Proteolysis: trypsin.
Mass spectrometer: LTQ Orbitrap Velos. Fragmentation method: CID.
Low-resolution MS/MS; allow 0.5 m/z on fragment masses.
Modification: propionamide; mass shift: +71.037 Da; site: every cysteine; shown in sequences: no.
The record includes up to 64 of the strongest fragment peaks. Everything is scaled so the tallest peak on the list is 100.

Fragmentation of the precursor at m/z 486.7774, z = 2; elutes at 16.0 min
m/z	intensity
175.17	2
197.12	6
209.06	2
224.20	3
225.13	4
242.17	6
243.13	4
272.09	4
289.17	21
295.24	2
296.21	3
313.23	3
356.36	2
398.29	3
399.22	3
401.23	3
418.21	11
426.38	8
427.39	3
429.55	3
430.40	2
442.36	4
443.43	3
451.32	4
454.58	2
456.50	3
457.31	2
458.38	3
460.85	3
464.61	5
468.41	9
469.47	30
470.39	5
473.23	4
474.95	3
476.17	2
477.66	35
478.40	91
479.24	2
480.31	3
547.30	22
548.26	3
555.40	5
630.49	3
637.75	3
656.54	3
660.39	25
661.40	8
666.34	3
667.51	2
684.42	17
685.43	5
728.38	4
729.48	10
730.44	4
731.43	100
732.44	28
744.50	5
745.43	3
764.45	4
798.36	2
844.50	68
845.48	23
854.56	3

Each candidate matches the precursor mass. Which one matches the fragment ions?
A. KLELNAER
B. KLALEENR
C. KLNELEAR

Candidate B, KLALEENR.

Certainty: high, 99%
Fragment ions: 175.17 y1; 289.17 y2; 418.21 y3; 547.30 y4; 660.39 y5; 731.43 y6; 844.50 y7; 242.17 b2; 313.23 b3; 426.38 b4; 555.40 b5; 684.42 b6; 401.23 y3-NH3; 224.20 b2-H2O; 225.13 b2-NH3; 295.24 b3-H2O; 296.21 b3-NH3; 666.34 b6-H2O; 477.66 parent-H2O++; 427.39 b4 isotope; 548.26 y4 isotope; 661.40 y5 isotope; 685.43 b6 isotope; 732.44 y6 isotope; 845.48 y7 isotope